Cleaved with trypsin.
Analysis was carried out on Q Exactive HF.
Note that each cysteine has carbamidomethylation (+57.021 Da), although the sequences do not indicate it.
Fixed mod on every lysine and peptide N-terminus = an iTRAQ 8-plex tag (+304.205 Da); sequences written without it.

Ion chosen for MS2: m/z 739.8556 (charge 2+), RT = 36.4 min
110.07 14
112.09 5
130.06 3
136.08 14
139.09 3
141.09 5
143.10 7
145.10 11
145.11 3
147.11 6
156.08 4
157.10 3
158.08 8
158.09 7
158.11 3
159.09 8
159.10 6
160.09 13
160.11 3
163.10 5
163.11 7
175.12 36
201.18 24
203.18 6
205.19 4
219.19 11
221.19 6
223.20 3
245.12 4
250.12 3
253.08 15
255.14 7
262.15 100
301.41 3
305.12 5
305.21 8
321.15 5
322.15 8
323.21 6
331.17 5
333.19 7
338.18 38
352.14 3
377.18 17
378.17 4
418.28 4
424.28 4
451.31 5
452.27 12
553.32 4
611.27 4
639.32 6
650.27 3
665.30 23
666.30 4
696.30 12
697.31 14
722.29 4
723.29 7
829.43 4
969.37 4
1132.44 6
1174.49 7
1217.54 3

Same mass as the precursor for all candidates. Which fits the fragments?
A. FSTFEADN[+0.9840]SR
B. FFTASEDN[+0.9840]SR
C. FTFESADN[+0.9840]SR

Result: C, FTFESADN[+0.9840]SR.

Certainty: 0.99
Peak assignments:
112.09: immonium R-NH3
158.09: y1-NH3
175.12: y1
245.12: y2-NH3
262.15: y2
377.18: y3
424.28: a1
452.27: b1
553.32: b2
650.27: y6
829.43: b4
1217.54: b8